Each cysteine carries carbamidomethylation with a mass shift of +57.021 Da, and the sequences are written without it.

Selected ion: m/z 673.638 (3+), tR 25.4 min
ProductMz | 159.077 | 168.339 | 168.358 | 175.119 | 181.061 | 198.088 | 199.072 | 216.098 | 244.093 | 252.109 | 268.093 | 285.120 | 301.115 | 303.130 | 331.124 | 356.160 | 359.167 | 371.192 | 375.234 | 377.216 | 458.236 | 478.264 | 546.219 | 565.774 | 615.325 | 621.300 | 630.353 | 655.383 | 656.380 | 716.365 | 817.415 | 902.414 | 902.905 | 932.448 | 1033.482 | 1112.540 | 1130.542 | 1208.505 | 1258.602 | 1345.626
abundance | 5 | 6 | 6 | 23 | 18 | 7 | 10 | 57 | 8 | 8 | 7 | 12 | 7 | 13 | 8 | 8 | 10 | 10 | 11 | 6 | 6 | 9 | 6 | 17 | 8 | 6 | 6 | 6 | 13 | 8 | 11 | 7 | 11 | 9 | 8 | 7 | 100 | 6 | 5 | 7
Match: SQSAGDQSQPTDTTHTTTR
Match confidence: 0.99
Close rivals: -
PTMs: none
Share of listed intensity explained: 75%
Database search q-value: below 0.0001
From protein: DnaJ (Hsp40) homolog, subfamily B, member 12 (Dnajb12, Q5FVC4)
Stretches of unproven order: S1-Q2, A4-D6
Marked peaks:
1130.542	y10
216.098	b2
175.119	y1
565.774	y10++
303.130	b3
285.120	b3-H2O
817.415	y7
199.072	b2-NH3
478.264	y4
932.448	y8
356.160	b4-H2O
615.325	y5
1033.482	y9
244.093	DQ internal
716.365	y6
331.124	DQS internal
1112.540	y10-H2O
902.414	y17++
301.115	GDQ internal
198.088	b2-H2O
1345.626	y12
377.216	y3
546.219	b6
621.300	y11-NH3++
1258.602	y11
159.077	SA internal

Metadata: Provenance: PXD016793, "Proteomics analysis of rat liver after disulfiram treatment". The sample is from Rattus norvegicus. Sample details: strain: Sprague-Dawley; material: liver; treatment: disulfiram; dose: 100 mg/kg body weight; medium: standard diet; time: 12 weeks. Digest: trypsin. Spectra were acquired by HCD fragmentation; the instrument was Q Exactive.